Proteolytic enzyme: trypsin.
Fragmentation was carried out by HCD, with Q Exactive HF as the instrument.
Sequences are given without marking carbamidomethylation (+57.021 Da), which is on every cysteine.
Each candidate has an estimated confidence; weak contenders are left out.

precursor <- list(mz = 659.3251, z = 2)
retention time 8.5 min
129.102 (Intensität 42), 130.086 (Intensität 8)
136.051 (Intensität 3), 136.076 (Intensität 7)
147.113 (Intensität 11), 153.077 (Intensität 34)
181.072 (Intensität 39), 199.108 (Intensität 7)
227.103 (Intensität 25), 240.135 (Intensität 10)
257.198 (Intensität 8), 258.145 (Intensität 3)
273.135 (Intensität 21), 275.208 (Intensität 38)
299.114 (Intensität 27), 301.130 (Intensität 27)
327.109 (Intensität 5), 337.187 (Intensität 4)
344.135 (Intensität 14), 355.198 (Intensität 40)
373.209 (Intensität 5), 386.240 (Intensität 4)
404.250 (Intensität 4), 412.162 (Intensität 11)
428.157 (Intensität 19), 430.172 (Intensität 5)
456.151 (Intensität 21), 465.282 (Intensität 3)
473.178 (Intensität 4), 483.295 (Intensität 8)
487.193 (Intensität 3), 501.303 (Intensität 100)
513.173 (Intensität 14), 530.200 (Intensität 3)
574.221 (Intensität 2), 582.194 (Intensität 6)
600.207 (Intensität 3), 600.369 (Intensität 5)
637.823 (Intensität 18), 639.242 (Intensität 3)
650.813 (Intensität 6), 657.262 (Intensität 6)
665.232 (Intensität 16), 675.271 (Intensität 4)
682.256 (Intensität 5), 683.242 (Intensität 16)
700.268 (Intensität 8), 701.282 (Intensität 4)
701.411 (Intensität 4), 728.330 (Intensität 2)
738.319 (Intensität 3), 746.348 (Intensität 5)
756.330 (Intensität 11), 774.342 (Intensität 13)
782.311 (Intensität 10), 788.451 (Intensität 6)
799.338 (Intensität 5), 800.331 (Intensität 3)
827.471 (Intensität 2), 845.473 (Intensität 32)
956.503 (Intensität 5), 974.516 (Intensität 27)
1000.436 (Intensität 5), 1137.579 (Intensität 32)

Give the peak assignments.
y1-H2O: 129.10
y1-NH3: 130.09
imm. Y: 136.08
y1: 147.11
a1: 153.08
b1: 181.07
PE-CO internal: 199.11
PE internal: 227.10
EK-H2O internal: 240.14
y2-H2O: 257.20
EK internal: 258.15
y2: 275.21
PEK-H2O internal: 337.19
b2: 344.14
PEK internal: 355.20
y3-H2O: 386.24
y3: 404.25
b3: 473.18
y4-H2O: 483.30
y4: 501.30
b4: 530.20
y5: 600.37
p-NH3 2+: 650.81
b6-H2O: 700.27
y7: 788.45
b7-H2O: 799.34
y8: 845.47
y9-H2O: 956.50
y9: 974.52
y10: 1137.58

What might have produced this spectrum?
[Carbamyl]-HYEGSTVPEKK (probable)